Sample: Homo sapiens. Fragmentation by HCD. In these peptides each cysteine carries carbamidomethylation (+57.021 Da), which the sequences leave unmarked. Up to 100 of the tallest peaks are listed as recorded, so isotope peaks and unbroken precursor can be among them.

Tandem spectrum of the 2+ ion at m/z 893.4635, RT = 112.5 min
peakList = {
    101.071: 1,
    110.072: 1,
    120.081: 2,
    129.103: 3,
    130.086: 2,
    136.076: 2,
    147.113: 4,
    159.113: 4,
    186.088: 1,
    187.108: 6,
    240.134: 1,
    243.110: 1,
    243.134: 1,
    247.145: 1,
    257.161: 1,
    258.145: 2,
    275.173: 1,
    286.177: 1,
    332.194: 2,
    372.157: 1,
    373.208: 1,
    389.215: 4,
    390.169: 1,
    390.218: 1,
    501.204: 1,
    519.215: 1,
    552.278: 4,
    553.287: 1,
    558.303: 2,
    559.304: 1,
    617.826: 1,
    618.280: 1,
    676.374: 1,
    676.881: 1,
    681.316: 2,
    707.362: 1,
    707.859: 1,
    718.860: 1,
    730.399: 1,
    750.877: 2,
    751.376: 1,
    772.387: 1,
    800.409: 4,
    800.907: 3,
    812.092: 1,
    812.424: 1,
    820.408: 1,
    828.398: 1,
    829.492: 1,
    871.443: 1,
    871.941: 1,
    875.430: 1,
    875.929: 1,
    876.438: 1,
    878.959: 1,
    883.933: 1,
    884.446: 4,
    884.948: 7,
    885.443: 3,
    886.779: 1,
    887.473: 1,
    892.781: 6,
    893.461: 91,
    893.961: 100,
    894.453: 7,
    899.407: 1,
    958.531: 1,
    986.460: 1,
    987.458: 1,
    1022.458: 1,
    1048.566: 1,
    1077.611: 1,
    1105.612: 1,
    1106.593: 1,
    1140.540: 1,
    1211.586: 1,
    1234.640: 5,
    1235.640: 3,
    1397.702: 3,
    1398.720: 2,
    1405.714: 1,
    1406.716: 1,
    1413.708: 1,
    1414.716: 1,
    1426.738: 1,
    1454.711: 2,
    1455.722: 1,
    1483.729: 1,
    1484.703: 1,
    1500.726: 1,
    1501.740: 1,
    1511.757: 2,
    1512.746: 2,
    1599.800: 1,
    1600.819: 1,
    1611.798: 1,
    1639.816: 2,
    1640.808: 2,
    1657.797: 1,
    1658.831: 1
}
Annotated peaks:
147.11	y1 +K
275.17	y2 +Q
332.19	y3 +G
389.22	y4 +G
552.28	y5 +Y
681.32	y6 +E
828.40	y7 +F
986.46	y9 +SA
1413.71	y13
707.36	y13^2
1500.73	y14 +S
750.88	y14^2
1599.80	y15 +V
800.41	y15^2
187.11	b2 +SV
286.18	b3 +V
373.21	b4 +S
958.53	b10
1105.61	b11 +F
1234.64	b12 +E
617.83	b12^2
1397.70	b13 +Y
1454.71	b14 +G
1511.76	b15 +G
1639.82	b16 +Q
820.41	b16^2
129.10	y1-H2O
130.09	y1-NH3
257.16	y2-H2O
258.15	y2-NH3
1483.73	y14-NH3
718.86	b14-H2O^2
159.11	a2
1077.61	a11
1426.74	a14
884.45	prec-H2O^2
884.95	prec-NH3^2
893.46	prec^2
186.09	int GQ
243.11	int GGQ
101.07	imm(Q)
120.08	imm(F)
136.08	imm(Y)
390.22	y4 isotope
553.29	y5 isotope
707.86	y13^2 isotope
751.38	y14^2 isotope
800.91	y15^2 isotope
885.44	prec-NH3^2 isotope
893.96	prec^2 isotope
987.46	y9 isotope
1235.64	b12 isotope
1414.72	y13 isotope
1455.72	b14 isotope
1501.74	y14 isotope
1640.81	b16 isotope
Putative IDs: {"SVVSGTLRSAFEYGGQK": 0.99}
Modified residues: none; Elemental formula: C78H124N22O26; Calculated mass: 1784.9057 Da; Precursor error: +3.8 ppm; Share of listed intensity explained: 88%; Backbone bonds with an ion: 11 of 16; Stretches of unproven order: S1-V2, G5-R8, S9-A10